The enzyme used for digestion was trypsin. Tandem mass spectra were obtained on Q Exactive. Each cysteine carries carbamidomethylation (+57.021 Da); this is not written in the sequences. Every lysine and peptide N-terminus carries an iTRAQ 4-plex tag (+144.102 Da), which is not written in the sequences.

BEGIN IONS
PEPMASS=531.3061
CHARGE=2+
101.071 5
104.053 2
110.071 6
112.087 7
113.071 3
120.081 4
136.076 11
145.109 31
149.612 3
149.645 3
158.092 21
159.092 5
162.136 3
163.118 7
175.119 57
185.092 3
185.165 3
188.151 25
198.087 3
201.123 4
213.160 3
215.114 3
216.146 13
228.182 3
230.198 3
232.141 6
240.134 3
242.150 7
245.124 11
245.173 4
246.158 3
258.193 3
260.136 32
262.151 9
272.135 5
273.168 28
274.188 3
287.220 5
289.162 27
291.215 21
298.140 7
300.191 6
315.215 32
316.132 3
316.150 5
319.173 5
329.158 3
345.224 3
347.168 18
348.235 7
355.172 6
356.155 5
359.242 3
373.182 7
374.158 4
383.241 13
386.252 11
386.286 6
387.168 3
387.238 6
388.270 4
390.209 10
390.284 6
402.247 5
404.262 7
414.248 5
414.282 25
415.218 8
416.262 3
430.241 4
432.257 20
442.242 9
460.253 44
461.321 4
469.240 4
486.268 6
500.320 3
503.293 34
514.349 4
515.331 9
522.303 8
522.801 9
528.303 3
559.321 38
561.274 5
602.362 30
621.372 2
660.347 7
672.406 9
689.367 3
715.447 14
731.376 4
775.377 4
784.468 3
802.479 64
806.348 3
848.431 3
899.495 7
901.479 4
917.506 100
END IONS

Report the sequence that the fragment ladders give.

The precursor at m/z 531.3061 with charge 2+ has a neutral mass of 1060.598 Da.

Take water plus a proton (19.018) as the start and read the y series from the C-terminus:
y1 175.119: +156.101 = R
y2 262.151: +87.032 = S
y3 390.209: +128.058 = Q
y4 503.293: +113.084 = L/I
y5 602.362: +99.069 = V
y6 715.447: +113.085 = L/I
y7 802.479: +87.032 = S
Last y ion to MH+: 259.13 = D with the terminal +144.10

b ions, from the N-terminus, starting at a proton (1.007):
b1 260.136: +259.129 = D with the terminal +144.10
b2 347.168: +87.032 = S
b3 460.253: +113.085 = L/I
b4 559.321: +99.068 = V
b5 672.406: +113.085 = L/I
The last b ion falls 371.19 short of MH+ minus water, which corresponds to an unread stretch

The matched peptide reads DSLVLQSR and has a calculated mass of 1060.600 Da. The ladders do not distinguish L from I.

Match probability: 0.99
Fragment matches:
mz,ion
802.48,y7
175.12,y1
460.25,b3
559.32,b4
503.29,y4
260.14,b1
145.11,tag ion
602.36,y5
158.09,y1-NH3
432.26,a3
347.17,b2
715.45,y6
245.12,y2-NH3
390.21,y3
522.80,precursor-H2O(2+) M+1
672.41,b5
262.15,y2
442.24,b3-H2O
522.30,precursor-H2O(2+)
242.15,LQ internal
373.18,y3-NH3
112.09,R-NH3 immonium
486.27,y4-NH3
300.19,SLV internal
232.14,a1
319.17,a2
101.07,Q immonium
201.12,SL internal
213.16,LV internal
784.47,y7-H2O
185.17,LV-CO internal
329.16,b2-H2O